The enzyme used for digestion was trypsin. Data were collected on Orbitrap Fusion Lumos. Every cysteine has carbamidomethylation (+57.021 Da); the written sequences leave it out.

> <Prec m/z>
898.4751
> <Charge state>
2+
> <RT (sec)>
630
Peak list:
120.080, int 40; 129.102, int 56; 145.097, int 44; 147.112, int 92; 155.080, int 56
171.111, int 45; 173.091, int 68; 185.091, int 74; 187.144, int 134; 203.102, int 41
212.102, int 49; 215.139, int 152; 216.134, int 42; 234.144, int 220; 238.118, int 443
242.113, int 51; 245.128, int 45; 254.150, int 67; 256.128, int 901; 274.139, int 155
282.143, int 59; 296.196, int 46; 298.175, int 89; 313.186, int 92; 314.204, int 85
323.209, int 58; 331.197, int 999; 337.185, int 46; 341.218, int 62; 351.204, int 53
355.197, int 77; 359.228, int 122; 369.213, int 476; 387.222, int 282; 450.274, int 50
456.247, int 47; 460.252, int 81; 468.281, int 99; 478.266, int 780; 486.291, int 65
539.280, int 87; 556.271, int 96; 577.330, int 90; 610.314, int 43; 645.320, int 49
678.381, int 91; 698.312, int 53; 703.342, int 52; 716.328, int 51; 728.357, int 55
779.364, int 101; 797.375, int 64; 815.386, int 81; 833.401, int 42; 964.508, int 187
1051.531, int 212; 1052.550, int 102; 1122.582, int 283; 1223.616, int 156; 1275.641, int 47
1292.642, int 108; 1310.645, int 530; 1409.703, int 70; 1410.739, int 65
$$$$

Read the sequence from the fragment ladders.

The neutral mass of the precursor (m/z 898.4751, 2+) is 1794.936 Da.

y ladder, read from the C-terminal end, beginning with water plus a proton (19.018):
y1 147.112: +128.094 = K
y2 234.144: +87.032 = S
y3 331.197: +97.053 = P
y4 478.266: +147.069 = F
y5 577.330: +99.064 = V
y6 678.381: +101.051 = T
y 964.508: +286.127 = a gap that this step does not resolve
y 1051.531: +87.023 = S
y 1122.582: +71.051 = A
y 1223.616: +101.034 = T
y 1310.645: +87.029 = S
y 1409.703: +99.058 = V
From the final y ion to the full peptide (MH+): 386.24 = a gap that this step does not resolve

Series: b; read from: N-terminus; start: a proton (1.007):
b2 173.091: +172.084 = a gap consistent with A + T
b3 274.139: +101.048 = T
b4 387.222: +113.083 = L/I
b5 486.291: +99.069 = V

Together the steps give [gap 172.084]TLVSTAS[gap 286.127]TVFPSK, with each open stretch written as its mass. Mass does not tell L from I, so L stands for either.

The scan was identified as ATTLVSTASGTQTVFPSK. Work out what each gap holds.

172.084 = AT (calculated 172.085)
286.127 = GTQ (calculated 286.128)
The peptide's calculated mass is 1794.936 Da.

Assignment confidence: confident
Annotation: F immonium = 120.080, y1-H2O = 129.102, a2 = 145.097, y1 = 147.112, b2-H2O = 155.080, b2 = 173.091, int. PS = 185.091, int. TL-CO = 187.144, int. TT = 203.102, int. TL = 215.139, y2-H2O = 216.134, y2 = 234.144, int. FP = 245.128, b3-H2O = 256.128, b3 = 274.139, int. TLV-H2O = 296.196, y3-H2O = 313.186, int. TLV = 314.204, y3 = 331.197, a4 = 359.228, b4-H2O = 369.213, b4 = 387.222, y4-H2O = 460.252, b5-H2O = 468.281, y4 = 478.266, b5 = 486.291, y5 = 577.330, y6 = 678.381, y9 = 964.508, y10 = 1051.531, y11 = 1122.582, y12 = 1223.616, y13-H2O = 1292.642, y13 = 1310.645, y14 = 1409.703